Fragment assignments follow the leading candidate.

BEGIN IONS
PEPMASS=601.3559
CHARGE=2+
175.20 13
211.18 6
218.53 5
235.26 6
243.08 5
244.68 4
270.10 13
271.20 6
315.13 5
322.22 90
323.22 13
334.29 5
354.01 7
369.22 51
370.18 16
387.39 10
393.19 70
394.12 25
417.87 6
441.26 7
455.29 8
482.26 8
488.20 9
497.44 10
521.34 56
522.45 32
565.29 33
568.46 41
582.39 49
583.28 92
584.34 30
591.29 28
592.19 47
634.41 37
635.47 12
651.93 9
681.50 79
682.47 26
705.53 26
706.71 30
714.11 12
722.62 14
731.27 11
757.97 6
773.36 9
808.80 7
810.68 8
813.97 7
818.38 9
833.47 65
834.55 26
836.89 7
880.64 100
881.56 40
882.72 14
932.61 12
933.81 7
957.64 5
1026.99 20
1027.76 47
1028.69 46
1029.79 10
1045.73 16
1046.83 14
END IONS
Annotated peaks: 175.20 [y1], 322.22 [y2], 393.19 [y3], 521.34 [y4], 634.41 [y5], 705.53 [y6], 833.47 [y7], 932.61 [y8], 1045.73 [y9], 270.10 [b2], 369.22 [b3], 497.44 [b4], 568.46 [b5], 681.50 [b6], 880.64 [b8], 1027.76 [b9], 592.19 [parent-H2O²⁺], 370.18 [b3 M+1], 394.12 [y3 M+1], 635.47 [y5 M+1], 682.47 [b6 M+1], 834.55 [y7 M+1], 881.56 [b8 M+1]
Best hit: [Carbamyl]-LLVQALQAFR
Confidence: 90%
Other possibilities: none in contention
Modified residues: carbamylation on the N-terminus
Bonds covered: 9 of 9
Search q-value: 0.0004
Source protein: Serine protease 56 (PRSS56, P0CW18)
Order not shown by the fragments: none

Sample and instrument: The study covers Homo sapiens and Mus musculus. The sample: method: CID, ion trap MS/MS peak list (MaxQuant). Proteins were digested with trypsin. Fragment m/z values are accurate only to about 0.5.